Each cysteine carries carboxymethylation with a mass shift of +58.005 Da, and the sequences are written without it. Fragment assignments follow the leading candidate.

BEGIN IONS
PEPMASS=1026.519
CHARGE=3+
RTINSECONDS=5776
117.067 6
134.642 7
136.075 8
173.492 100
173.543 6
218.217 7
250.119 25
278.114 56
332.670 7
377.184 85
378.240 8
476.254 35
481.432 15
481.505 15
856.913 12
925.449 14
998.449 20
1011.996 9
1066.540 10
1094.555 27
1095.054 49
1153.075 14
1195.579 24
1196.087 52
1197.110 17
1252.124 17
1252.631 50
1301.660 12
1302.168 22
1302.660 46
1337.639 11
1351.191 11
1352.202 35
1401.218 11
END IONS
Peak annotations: 998.449 -> y10, 856.913 -> y17++, 925.449 -> y18++, 1094.555 -> y22++, 1195.579 -> y24++, 1252.124 -> y25++, 1301.660 -> y26++, 1351.191 -> y27++, 278.114 -> b2, 377.184 -> b3, 476.254 -> b4, 250.119 -> a2, 136.075 -> imm Y, 1095.054 -> y22++ 13C, 1196.087 -> y24++ 13C, 1302.168 -> y26++ 13C, 1302.660 -> y26++ 13C2
Interpretation: NYVVVLSDGPALHPAHAPQISYTGPSSSGR (0.90)
Modifications: none
Formula: C136H209N39O43
Calculated monoisotopic mass: 3076.5366 Da
Cleavages seen: 9 of 29
Protein: Cytoplasmic protein NCK2 (NCK2, O43639)
Species: Homo sapiens

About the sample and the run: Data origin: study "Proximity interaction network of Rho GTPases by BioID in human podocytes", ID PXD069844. Sample organism: Homo sapiens. Conditions of this sample: material: immortalized podocytes, streptavidin pulldown; treatment: BioID bait Rac1; genotype: nucleotide-free mutant. Proteolytic enzyme: trypsin. The instrument used was Orbitrap Fusion.